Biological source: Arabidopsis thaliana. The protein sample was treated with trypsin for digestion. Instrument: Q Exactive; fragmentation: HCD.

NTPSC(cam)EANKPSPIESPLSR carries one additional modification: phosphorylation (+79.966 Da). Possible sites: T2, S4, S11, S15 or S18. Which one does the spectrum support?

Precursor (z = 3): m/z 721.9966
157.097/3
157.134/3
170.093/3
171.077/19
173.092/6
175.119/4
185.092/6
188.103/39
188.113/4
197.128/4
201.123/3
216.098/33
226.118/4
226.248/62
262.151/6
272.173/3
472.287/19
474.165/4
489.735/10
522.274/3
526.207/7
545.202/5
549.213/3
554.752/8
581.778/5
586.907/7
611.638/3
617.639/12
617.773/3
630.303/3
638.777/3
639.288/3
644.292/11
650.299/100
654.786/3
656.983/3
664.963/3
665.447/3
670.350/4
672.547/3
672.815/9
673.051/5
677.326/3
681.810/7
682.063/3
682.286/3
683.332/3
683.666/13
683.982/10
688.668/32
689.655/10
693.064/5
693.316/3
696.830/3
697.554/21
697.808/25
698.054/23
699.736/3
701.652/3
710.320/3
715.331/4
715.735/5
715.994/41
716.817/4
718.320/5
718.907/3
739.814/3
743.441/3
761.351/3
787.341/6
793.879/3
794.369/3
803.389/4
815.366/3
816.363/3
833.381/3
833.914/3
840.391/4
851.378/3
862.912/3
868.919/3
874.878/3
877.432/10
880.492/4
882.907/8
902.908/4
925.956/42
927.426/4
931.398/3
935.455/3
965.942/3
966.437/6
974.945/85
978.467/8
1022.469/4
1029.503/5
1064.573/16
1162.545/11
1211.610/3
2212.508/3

The site that agrees with y2 at 262.151 and y4 at 472.287 is S15 and not S18. Placement on S15 fits y8++ at 489.735, y5 at 639.288 and y8 at 978.467; placement on S11 does not. It is S15, and not S4, that fits y8++ at 489.735, y15++ at 882.907 and y10 at 1162.545. Modification site S15, peptide NTPSC(cam)EANKPSPIES(ph)PLSR.

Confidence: 0.99
Peak assignments: 175.12 (y1), 262.15 (y2), 472.29 (y4), 639.29 (y5), 978.47 (y8), 489.74 (y8++), 1162.55 (y10), 581.78 (y10++), 882.91 (y15++), 974.95 (y17++), 650.30 (y17+++), 683.98 (y18+++), 216.10 (b2), 670.35 (y6-H3PO4), 880.49 (y8-H3PO4), 1064.57 (y10-H3PO4), 793.88 (y14-H2O++), 794.37 (y14-NH3++), 833.91 (y15-H3PO4++), 877.43 (y16-H3PO4++), 925.96 (y17-H3PO4++), 965.94 (y17-H2O++), 966.44 (y17-NH3++), 188.10 (a2), 715.99 (prec-H2O+++), 474.17 (internal PSC(cam)E), 545.20 (internal PSC(cam)EA)